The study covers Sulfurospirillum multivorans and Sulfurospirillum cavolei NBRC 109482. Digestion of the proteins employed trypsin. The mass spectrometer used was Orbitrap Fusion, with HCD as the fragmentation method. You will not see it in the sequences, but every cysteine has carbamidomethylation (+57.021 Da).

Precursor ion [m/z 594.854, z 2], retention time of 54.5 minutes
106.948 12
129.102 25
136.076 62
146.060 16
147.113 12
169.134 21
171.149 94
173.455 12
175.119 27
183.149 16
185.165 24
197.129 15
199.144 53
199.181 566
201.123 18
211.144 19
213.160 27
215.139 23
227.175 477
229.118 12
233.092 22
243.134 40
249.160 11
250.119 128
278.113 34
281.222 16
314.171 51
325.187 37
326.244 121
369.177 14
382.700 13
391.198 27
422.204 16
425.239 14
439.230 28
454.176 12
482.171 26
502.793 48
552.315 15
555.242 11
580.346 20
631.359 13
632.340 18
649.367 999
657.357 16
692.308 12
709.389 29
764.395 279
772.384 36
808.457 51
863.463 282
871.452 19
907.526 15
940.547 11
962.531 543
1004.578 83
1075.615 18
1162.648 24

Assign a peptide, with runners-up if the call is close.
LIVVDPIYTR, 99%

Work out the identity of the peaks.
136.076: Imm-Y, 171.149: internal VV-CO, 175.119: y1, 183.149: internal PI-CO, 185.165: internal IV-CO, 199.144: internal VV, 199.181: a2, 211.144: internal PI, 213.160: internal IV, 227.175: b2, 314.171: internal VVD, 325.187: y5(2+), 326.244: b3, 382.700: y6(2+), 422.204: y3-NH3, 425.239: internal VDPI, 439.230: y3, 552.315: y4, 631.359: y5-H2O, 632.340: y5-NH3, 649.367: y5, 764.395: y6, 863.463: y7, 962.531: y8, 1075.615: y9

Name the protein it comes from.
Formate dehydrogenase, catalytic subunit alpha FdhA (fdhA3, A0AA86AQU3, Sulfurospirillum multivorans), residues 246 to 255.

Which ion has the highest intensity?
The annotation at m/z 649.367 is y5, which stands for the last 5 residues (PIYTR), charge 1+.

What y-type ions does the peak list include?
y1, y3, y4, y5, y6, y7, y8 and y9.